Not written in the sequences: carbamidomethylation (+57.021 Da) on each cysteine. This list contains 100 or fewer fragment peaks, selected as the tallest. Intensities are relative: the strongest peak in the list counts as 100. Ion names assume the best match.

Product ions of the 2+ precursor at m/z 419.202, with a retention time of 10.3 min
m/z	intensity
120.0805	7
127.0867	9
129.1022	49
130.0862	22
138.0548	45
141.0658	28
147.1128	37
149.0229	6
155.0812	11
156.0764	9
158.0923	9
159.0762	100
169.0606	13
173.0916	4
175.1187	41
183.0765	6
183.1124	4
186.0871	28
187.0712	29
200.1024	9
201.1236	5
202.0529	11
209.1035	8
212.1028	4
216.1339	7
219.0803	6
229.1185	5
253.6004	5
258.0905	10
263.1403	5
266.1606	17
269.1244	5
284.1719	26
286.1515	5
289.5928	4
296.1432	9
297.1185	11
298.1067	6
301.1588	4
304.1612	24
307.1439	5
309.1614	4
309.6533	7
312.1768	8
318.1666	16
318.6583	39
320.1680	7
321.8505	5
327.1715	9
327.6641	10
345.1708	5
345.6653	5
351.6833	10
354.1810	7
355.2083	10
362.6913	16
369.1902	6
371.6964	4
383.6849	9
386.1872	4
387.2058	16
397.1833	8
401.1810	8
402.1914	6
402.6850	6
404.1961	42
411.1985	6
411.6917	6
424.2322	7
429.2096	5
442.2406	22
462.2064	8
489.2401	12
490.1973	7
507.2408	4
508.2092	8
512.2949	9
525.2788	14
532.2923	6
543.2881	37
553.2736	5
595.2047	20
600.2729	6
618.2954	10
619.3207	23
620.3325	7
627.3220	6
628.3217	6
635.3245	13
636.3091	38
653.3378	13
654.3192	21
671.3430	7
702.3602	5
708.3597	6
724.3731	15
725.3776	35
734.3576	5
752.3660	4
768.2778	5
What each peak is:
| m/z | ion |
|---|---|
| 129.1022 | y1-H2O |
| 130.0862 | y1-NH3 |
| 147.1128 | y1 |
| 155.0812 | b2-CH4SO |
| 219.0803 | b2 |
| 301.1588 | y5-H2O 2+ |
| 307.1439 | y2 |
| 351.6833 | y6-CH4SO 2+ |
| 383.6849 | y6 2+ |
| 386.1872 | y3-H2O |
| 387.2058 | p-CH4SO 2+ |
| 404.1961 | y3 |
| 532.2923 | y4 |
| 619.3207 | y5 |
| 702.3602 | y6-CH4SO |
Peptide call: AM[Oxidation]SKPCK (0.90)
Modified residues: oxidation on M2; Calculated monoisotopic mass: 836.3884 Da; Intensity explained: 19%; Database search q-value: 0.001; From protein: Chaperonin GroEL (groEL, Q5ZXP3); Observed mass: 836.389 Da; Peptide ends: one end was not made by the enzyme

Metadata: Organisms in this study: Legionella pneumophila subsp. pneumophila and Legionella pneumophila subsp. pneumophila str. Philadelphia 1. The sample: strain: Philadelphia 1 (ATCC 33152); extract: StrepXT affinity purification, SDS-PAGE gel band. The digest was prepared with trypsin. Run on Orbitrap Exploris 240.